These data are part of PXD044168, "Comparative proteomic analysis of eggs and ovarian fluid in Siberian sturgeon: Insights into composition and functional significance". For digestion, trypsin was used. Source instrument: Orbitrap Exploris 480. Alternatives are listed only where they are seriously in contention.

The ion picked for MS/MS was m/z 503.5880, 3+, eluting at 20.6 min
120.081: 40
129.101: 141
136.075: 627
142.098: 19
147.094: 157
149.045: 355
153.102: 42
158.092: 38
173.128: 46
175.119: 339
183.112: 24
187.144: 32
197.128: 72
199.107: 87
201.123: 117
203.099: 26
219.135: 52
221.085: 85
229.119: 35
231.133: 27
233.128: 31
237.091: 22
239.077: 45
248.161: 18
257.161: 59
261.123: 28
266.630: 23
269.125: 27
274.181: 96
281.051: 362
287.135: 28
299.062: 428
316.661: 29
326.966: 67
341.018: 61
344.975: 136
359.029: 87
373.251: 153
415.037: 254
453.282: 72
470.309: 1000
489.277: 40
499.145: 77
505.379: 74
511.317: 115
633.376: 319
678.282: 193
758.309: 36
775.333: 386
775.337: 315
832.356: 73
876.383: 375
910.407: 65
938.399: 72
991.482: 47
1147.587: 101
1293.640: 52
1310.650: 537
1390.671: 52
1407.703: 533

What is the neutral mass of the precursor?
The value is 1507.742 Da, the product of (m/z − 1.00728) and 3.

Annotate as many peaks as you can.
[(175.119, "y1 +R"), (373.251, "y3 +VV"), (470.309, "y4 +P"), (633.376, "y5 +Y"), (991.482, "y8 +DQD"), (1147.587, "y9 +R"), (1310.650, "y10 +Y"), (1407.703, "y11 +P"), (199.107, "b2 +TP"), (876.383, "b7"), (158.092, "y1-NH3"), (257.161, "y2-NH3"), (453.282, "y4-NH3"), (1390.671, "y11-NH3"), (197.128, "internal PV"), (233.128, "internal PY-CO"), (261.123, "internal PY"), (775.337, "internal PYRDQD"), (136.075, "imm. Y")]

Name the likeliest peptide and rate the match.
TPYRDQDYPVVR
Match confidence: high

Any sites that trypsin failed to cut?
n = 1; after R4.

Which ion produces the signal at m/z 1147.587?
The peak at m/z 1147.587 is y9: the last 9 residues (RDQDYPVVR), charge 1+.

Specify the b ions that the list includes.
b2 and b7.